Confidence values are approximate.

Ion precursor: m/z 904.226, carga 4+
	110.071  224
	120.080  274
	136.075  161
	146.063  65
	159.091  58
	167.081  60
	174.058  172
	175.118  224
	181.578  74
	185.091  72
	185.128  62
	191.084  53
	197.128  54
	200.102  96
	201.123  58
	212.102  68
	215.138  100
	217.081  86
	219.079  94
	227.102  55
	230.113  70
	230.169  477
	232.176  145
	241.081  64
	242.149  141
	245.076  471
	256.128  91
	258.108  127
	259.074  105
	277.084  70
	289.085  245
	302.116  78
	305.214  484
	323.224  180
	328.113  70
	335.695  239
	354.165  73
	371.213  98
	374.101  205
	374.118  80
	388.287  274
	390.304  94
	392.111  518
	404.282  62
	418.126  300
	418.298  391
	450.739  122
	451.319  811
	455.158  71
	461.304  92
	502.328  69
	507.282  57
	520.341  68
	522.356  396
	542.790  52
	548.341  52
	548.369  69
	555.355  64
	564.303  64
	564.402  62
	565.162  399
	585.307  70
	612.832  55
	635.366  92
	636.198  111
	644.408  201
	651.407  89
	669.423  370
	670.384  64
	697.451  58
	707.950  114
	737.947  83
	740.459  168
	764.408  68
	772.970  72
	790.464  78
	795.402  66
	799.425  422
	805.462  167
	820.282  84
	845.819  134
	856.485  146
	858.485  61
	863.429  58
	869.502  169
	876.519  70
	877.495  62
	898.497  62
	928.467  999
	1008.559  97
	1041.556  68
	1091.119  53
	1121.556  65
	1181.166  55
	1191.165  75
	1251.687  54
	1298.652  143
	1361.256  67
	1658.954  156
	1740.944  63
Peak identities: F immonium (120.080) | a1 (146.063) | b1 (174.058) | b2 (289.085) | intact tag (305.214) | internal-DEM[+15.9949]-H2O (374.101) | internal-DEM[+15.9949] (392.111) | b3 (418.126) | y1 (451.319) | y2 (522.356) | b4 (565.162) | internal-SK[+304.2071]D (635.366) | b5 (636.198) | y6++ (651.407) | y3 (669.423) | y7++ (707.950) | y4 (740.459) | internal-SK[+304.2071]DE (764.408) | internal-K[+304.2071]DEL (790.464) | b7-H2O (820.282) | y14+++ (845.819) | y5 (869.502) | y12++ (1008.559) | y9 (1658.954)
Rank 1: [+42.0106]-MDEM[+15.9949]ATTQISK[+304.2071]DELDELK[+304.2071]EAFAK[+304.2071]
Confidence: 99%
Other contenders: none
PTMs: acetylation on the N-terminus, oxidation on M4, a TMTpro tag on K11, a TMTpro tag on K18 and a TMTpro tag on K23 | Formula: C138[13C]21H260N30[15N]6O53S2 | Calculated mass: 3612.8725 Da | Matched intensity: 38% | Organism: Mus musculus

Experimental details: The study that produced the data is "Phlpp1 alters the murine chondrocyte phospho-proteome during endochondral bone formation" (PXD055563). Sample origin: Mus musculus. Sample conditions: material: chondrocytes; extract: total protein (unenriched); fraction: 11. Digestion: trypsin. Analysis was carried out on Orbitrap Fusion Lumos.